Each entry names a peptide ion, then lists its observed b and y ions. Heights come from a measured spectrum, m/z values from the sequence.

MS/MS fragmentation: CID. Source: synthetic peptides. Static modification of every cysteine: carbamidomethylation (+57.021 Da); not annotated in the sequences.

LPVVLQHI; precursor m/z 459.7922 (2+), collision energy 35
132.102   1 "y1", 211.144   87 "b2", 255.655   1 "y4(2+)"
269.161   57 "y2", 305.190   1 "y5(2+)", 310.213   66 "b3"
354.724   30 "y6(2+)", 394.245   180 "b7(2+)", 397.219   32 "y3"
403.250   999 "y7(2+)", 409.281   67 "b4", 510.303   190 "y4"
522.365   26 "b5", 609.372   266 "y5", 650.424   40 "b6"
708.440   238 "y6", 787.482   34 "b7", 805.493   64 "y7"

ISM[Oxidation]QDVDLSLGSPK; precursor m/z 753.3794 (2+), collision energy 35
244.166   142 "y2", 331.198   339 "y3", 348.159   30 "b3"
351.213   2 "y7(2+)", 388.219   218 "y4", 458.261   26 "y9(2+)"
476.217   97 "b4", 501.303   211 "y5", 588.335   564 "y6"
591.244   222 "b5", 653.321   885 "y12(2+)", 690.313   274 "b6"
696.837   817 "y13(2+)", 701.419   387 "y7", 805.340   257 "b7"
816.446   999 "y8", 915.515   512 "y9", 918.424   224 "b8"
1005.456   98 "b9", 1030.542   519 "y10", 1118.540   93 "b10"
1158.600   532 "y11", 1175.561   212 "b11", 1262.593   122 "b12"
1305.635   64 "y12", 1359.646   47 "b13", 1392.667   28 "y13"

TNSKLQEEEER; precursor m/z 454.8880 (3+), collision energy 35
175.119   39 "y1", 216.098   150 "b2", 216.116   150 "b4(2+)"
217.106   25 "y3(2+)", 272.658   9 "b5(2+)", 281.627   9 "y4(2+)"
303.130   17 "b3", 304.162   57 "y2", 336.687   17 "b6(2+)"
346.148   22 "y5(2+)", 401.209   56 "b7(2+)", 431.225   16 "b4"
433.204   362 "y3", 465.730   13 "b8(2+)", 466.720   16 "y7(2+)"
530.767   56 "y8(2+)", 544.309   53 "b5", 562.247   95 "y4"
574.283   999 "y9(2+)", 594.773   29 "b10(2+)", 631.305   272 "y10(2+)"
672.367   15 "b6", 691.289   102 "y5", 801.410   7 "b7"
819.348   14 "y6", 930.453   3 "b8", 932.432   11 "y7"
1059.495   1 "b9", 1060.527   1 "y8"

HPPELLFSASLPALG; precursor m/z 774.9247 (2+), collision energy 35
260.160   4 "y3", 332.172   2 "b3", 357.213   155 "y4"
461.214   4 "b4", 461.245   4 "b8(2+)", 470.297   35 "y5"
540.280   3 "b10(2+)", 557.329   26 "y6", 574.298   15 "b5"
596.822   13 "b11(2+)", 628.366   21 "y7", 645.348   101 "b12(2+)"
680.867   291 "b13(2+)", 687.382   46 "b6", 715.398   48 "y8"
737.409   999 "b14(2+)", 834.451   20 "b7", 862.467   22 "y9"
921.483   12 "b8", 975.551   10 "y10", 992.520   53 "b9"
1079.552   35 "b10", 1088.635   6 "y11", 1192.636   293 "b11"
1217.678   2 "y12", 1289.689   9 "b12", 1314.730   3 "y13"
1360.726   48 "b13"

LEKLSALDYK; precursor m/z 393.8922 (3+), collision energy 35
147.113   16 "y1", 186.118   1 "b3(2+)", 213.105   4 "y3(2+)"
242.660   3 "b4(2+)", 243.134   120 "b2", 269.647   68 "y4(2+)"
286.176   17 "b5(2+)", 305.166   18 "y5(2+)", 310.176   845 "y2"
321.695   43 "b6(2+)", 348.682   11 "y6(2+)", 371.229   14 "b3"
378.237   43 "b7(2+)", 425.203   146 "y3", 435.750   999 "b8(2+)"
469.271   249 "y8(2+)", 484.313   22 "b4", 517.282   7 "b9(2+)"
533.793   171 "y9(2+)", 538.287   113 "y4", 571.345   25 "b5"
609.324   38 "y5", 642.382   66 "b6", 696.356   16 "y6"
755.466   9 "b7", 809.440   18 "y7", 870.493   5 "b8"

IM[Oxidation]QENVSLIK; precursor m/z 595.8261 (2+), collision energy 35
260.197   60 "y2", 261.127   169 "b2", 280.194   1 "y5(2+)"
337.216   1 "y6(2+)", 373.281   46 "y3", 389.185   43 "b3"
401.737   4 "y7(2+)", 460.313   227 "y4", 465.766   20 "y8(2+)"
518.228   48 "b4", 539.284   448 "y9(2+)", 559.381   54 "y5"
632.271   22 "b5", 673.424   139 "y6", 731.339   95 "b6"
802.467   203 "y7", 818.371   27 "b7", 930.525   999 "y8"
931.455   434 "b8", 1044.539   94 "b9", 1077.561   22 "y9"

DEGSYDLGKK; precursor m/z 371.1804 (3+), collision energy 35
138.108   1 "y2(2+)", 147.113   3 "y1", 223.160   27 "y4(2+)"
245.077   165 "b2", 275.208   1 "y2", 280.674   7 "y5(2+)"
302.098   5 "b3", 332.229   13 "y3", 362.205   77 "y6(2+)"
389.130   3 "b4", 405.721   38 "y7(2+)", 434.232   999 "y8(2+)"
445.313   8 "y4", 483.214   3 "b9(2+)", 498.753   14 "y9(2+)"
552.194   1 "b5", 560.340   3 "y5", 667.221   6 "b6"
723.404   2 "y6", 837.326   1 "b8"

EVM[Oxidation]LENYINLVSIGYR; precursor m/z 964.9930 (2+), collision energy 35
338.182   30 "y2", 376.154   17 "b3", 395.204   390 "y3"
461.261   2 "y8(2+)", 489.238   12 "b4", 508.288   115 "y4"
595.320   999 "y5", 599.335   1 "y10(2+)", 618.280   38 "b5"
656.356   1 "y11(2+)", 694.388   266 "y6", 732.323   24 "b6"
807.472   112 "y7", 850.937   71 "y14(2+)", 895.387   111 "b7"
900.472   4 "y15(2+)", 921.515   429 "y8", 1008.471   112 "b8"
1034.599   282 "y9", 1122.514   42 "b9", 1197.663   144 "y10"
1235.598   162 "b10", 1311.706   244 "y11", 1334.666   505 "b11"
1421.698   64 "b12", 1440.748   89 "y12", 1534.782   142 "b13"
1553.832   53 "y13", 1591.804   24 "b14", 1700.868   3 "y14"
1754.867   21 "b15"

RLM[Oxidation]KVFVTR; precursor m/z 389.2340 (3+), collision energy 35
135.600   2 "b2(2+)", 175.119   363 "y1", 188.121   6 "y3(2+)"
209.118   24 "b3(2+)", 261.655   60 "y4(2+)", 270.192   31 "b2"
273.165   48 "b4(2+)", 276.167   162 "y2", 311.190   96 "y5(2+)"
322.699   291 "b5(2+)", 375.235   999 "y3", 375.237   999 "y6(2+)"
396.233   22 "b6(2+)", 417.228   172 "b3", 445.768   53 "b7(2+)"
448.755   58 "y7(2+)", 496.292   119 "b8(2+)", 505.297   83 "y8(2+)"
522.303   555 "y4", 545.323   193 "b4", 621.372   63 "y5"
644.391   21 "b5", 749.467   3 "y6", 791.460   4 "b6"
890.528   1 "b7", 896.502   1 "y7"

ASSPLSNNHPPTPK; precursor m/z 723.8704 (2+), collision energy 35
244.166   57 "y2", 246.108   1 "b3", 343.161   8 "b4"
345.213   15 "y3", 395.714   1 "y7(2+)", 442.266   31 "y4"
454.715   1 "b9(2+)", 456.245   16 "b5", 496.251   48 "y9(2+)"
503.241   9 "b10(2+)", 539.319   988 "y5", 543.277   13 "b6"
552.793   12 "y10(2+)", 601.320   999 "y11(2+)", 644.836   350 "y12(2+)"
650.818   12 "b13(2+)", 657.320   18 "b7", 676.378   69 "y6"
688.352   82 "y13(2+)", 771.363   14 "b8", 790.421   59 "y7"
904.464   98 "y8", 908.422   690 "b9", 991.496   209 "y9"
1005.475   54 "b10", 1102.528   11 "b11", 1104.580   38 "y10"
1201.632   89 "y11", 1203.575   227 "b12", 1288.664   10 "y12"
1300.628   7 "b13", 1375.696   3 "y13"

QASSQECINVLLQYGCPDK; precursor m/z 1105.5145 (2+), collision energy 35
359.193   267 "y3", 374.167   23 "b4", 502.226   65 "b5"
519.223   185 "y4", 547.271   8 "y9(2+)", 576.245   489 "y5"
631.268   98 "b6", 653.827   12 "y11(2+)", 710.369   20 "y12(2+)"
739.308   999 "y6", 790.384   25 "y13(2+)", 791.299   58 "b7"
867.367   762 "y7", 904.383   123 "b8", 980.451   799 "y8"
1018.426   105 "b9", 1041.485   85 "y18(2+)", 1093.535   848 "y9"
1117.494   57 "b10", 1192.603   225 "y10", 1230.578   166 "b11"
1306.646   670 "y11", 1343.662   172 "b12", 1419.730   164 "y12"
1471.721   132 "b13", 1579.761   193 "y13", 1634.784   93 "b14"
1691.806   50 "b15", 1708.803   59 "y14", 1836.862   20 "y15"
1851.836   45 "b16", 1923.894   15 "y16"